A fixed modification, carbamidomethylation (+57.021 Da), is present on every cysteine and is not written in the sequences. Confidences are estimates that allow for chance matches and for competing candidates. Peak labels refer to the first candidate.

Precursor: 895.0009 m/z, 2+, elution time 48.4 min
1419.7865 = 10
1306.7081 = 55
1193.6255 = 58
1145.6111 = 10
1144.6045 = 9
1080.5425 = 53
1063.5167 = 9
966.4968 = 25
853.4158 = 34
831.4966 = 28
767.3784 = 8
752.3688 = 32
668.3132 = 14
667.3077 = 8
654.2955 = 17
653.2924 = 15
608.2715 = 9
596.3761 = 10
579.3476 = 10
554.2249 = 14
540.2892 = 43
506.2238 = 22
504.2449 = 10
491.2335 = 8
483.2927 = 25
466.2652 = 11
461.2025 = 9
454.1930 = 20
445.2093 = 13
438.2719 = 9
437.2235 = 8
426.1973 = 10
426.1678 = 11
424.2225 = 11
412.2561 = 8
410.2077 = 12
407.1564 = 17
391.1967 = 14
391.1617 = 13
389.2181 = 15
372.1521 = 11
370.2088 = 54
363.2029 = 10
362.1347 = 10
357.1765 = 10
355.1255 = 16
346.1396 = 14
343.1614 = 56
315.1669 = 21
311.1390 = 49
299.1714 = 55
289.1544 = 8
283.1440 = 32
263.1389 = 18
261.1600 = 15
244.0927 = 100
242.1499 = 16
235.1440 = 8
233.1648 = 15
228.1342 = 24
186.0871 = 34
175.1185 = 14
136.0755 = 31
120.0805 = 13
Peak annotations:
175.1185  y1 +R
540.2892  y4 +HLD
752.3688  y6 +PD
853.4158  y7 +T
966.4968  y8 +I
1080.5425  y9 +N
1193.6255  y10 +L
1306.7081  y11 +L
1419.7865  y12 +I
186.0871  b2 +AN
299.1714  b3 +I
370.2088  b4 +A
483.2927  b5 +I
596.3761  b6 +L
1063.5167  y9-17
466.2652  b5-17
579.3476  b6-17
412.2561  int. NIAI
Peptide: ANIAILLNITPDHLDR - very strong
Molecular formula: C79H133N23O24 | Calculated monoisotopic mass: 1787.9894 Da | Mass error: -1.2 ppm | Bonds covered: 11 of 15 | Protein match: UDP-N-acetylmuramoylalanine--D-glutamate ligase (murD, A0A1P8JI15) | Organism: Prevotella intermedia | Neutral mass: 1787.987 Da | Order not shown by the fragments: A1-N2, P11-D12, H13-D15

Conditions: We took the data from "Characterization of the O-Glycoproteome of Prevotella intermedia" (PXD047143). Sample species: Prevotella intermedia ATCC 25611 = DSM 20706. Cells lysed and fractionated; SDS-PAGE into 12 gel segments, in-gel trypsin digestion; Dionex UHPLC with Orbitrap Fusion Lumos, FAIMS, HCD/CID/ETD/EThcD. Sample details: strain: ATCC 25611. Peptides were produced with trypsin as the protease. For these measurements the instrument was Orbitrap Fusion Lumos.